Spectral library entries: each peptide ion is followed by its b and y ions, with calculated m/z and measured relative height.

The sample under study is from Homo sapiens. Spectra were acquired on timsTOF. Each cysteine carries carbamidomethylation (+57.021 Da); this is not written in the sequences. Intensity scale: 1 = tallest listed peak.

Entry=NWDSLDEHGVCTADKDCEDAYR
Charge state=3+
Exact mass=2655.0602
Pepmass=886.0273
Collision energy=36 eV
#peak_mz	norm. int.	Annotation
503.19	0.82	b4
653.29	0.75	y5
672.28	1.00	y11²⁺
731.30	0.68	b6
830.34	0.67	y14²⁺
928.35	0.49	y7
963.39	0.50	y16²⁺
997.40	0.66	b8
1020.90	0.21	y17²⁺
1056.44	0.53	y8
1178.48	0.47	y20²⁺

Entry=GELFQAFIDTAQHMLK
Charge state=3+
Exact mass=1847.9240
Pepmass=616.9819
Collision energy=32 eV
#peak_mz	norm. int.	Annotation
528.30	0.50	y4
602.31	1.00	y10²⁺
637.83	0.61	y11²⁺
727.39	0.72	y6
828.44	0.96	y7
943.47	0.66	y8
1056.55	0.67	y9

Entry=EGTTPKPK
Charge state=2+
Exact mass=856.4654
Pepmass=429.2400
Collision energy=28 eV
#peak_mz	norm. int.	Annotation
244.17	0.84	y2
288.12	0.72	b3
372.26	0.50	y3
469.31	0.64	y4
486.22	0.81	b5
570.36	1.00	y5

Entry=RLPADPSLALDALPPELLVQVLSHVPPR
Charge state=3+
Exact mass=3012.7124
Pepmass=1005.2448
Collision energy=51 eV
#peak_mz	norm. int.	Annotation
369.22	0.80	y3
553.31	0.15	b5
610.84	1.00	b12²⁺
805.47	0.65	y7
840.99	0.77	y15²⁺
850.48	0.31	b8
897.54	0.77	y16²⁺
1131.66	0.30	y10
1333.75	0.15	b13

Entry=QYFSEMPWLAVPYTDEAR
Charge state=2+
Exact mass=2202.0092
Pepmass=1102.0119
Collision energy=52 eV
#peak_mz	norm. int.	Annotation
375.20	0.54	y3
439.20	1.00	b3
526.23	0.93	b4
591.27	0.45	y5
655.27	0.77	b5
786.31	0.64	b6
851.39	0.68	y7
950.46	0.55	y8
1021.49	0.56	y9
1069.44	0.94	b8
1134.58	0.83	y10
1352.63	0.38	b11
1417.71	0.85	y12